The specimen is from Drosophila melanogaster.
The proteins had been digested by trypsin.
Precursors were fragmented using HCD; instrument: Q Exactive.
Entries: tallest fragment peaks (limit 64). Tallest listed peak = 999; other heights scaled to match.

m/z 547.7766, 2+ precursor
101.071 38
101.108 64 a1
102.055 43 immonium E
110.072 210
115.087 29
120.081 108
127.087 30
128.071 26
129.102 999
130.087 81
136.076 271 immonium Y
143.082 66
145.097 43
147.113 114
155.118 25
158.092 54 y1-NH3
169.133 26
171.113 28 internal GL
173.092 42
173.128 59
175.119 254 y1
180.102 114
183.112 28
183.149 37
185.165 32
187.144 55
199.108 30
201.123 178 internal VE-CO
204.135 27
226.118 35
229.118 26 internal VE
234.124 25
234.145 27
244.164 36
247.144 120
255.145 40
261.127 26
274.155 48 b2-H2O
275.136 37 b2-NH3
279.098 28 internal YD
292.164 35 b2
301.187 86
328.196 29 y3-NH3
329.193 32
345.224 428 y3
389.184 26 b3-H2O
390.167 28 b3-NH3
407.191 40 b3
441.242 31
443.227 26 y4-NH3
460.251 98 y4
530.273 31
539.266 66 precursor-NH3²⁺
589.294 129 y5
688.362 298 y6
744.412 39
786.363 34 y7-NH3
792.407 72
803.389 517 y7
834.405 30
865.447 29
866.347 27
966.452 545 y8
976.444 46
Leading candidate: KYDVEDGLR
Confidence in the match: 99%
Theoretical neutral mass: 1093.5404 Da; Precursor mass error: -1.6 ppm; Intensity explained: 53%; Order not shown by the fragments: G7-L8